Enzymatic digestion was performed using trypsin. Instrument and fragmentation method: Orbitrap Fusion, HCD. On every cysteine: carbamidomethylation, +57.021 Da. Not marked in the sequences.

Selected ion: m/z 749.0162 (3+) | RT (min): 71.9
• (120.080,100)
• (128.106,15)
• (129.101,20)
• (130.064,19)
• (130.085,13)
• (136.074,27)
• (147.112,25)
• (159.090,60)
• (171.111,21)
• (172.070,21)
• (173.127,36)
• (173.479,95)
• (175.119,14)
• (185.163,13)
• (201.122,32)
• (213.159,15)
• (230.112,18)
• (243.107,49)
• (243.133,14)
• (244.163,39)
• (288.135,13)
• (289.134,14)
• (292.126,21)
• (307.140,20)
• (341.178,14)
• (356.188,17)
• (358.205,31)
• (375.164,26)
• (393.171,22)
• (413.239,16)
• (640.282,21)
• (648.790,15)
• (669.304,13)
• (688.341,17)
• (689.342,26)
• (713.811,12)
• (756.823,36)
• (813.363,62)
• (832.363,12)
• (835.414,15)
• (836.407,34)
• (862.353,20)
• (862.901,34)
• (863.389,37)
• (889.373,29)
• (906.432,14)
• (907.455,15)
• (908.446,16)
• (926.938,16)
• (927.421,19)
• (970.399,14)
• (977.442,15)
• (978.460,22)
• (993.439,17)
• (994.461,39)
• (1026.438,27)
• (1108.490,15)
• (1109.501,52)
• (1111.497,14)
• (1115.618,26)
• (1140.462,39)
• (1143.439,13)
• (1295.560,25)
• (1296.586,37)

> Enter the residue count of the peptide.
20 residues in total.

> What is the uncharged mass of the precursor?
2244.027 Da, which is the difference m/z − 1.00728 multiplied by 3.

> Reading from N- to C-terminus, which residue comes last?
Lysine [K].

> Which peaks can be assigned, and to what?
147.112 -> y1, 307.140 -> y2, 669.304 -> y5, 832.363 -> y6, 889.373 -> y7, 1026.438 -> y8, 1296.586 -> y11, 648.790 -> y11++, 756.823 -> y13++, 813.363 -> y14++, 862.901 -> y15++, 926.938 -> y16++, 977.442 -> y17++, 292.126 -> b3, 393.171 -> b4, 129.101 -> y1-H2O, 130.085 -> y1-NH3, 640.282 -> y11-NH3++, 375.164 -> b4-H2O, 120.080 -> F immonium, 136.074 -> Y immonium

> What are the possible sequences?
SGFTQVLSEAQAHGYSQFCK [confident]

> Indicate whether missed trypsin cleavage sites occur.
It has none.

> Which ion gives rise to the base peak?
It is F immonium at m/z 120.080: the immonium ion of phenylalanine.

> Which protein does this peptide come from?
N-acetyl-D-glucosamine kinase (H4Q32_001197, A0ABQ8MJ84), residues 281 to 300.

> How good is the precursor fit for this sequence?
Referenced to the computed m/z of 749.0163, the error is -0.1 ppm.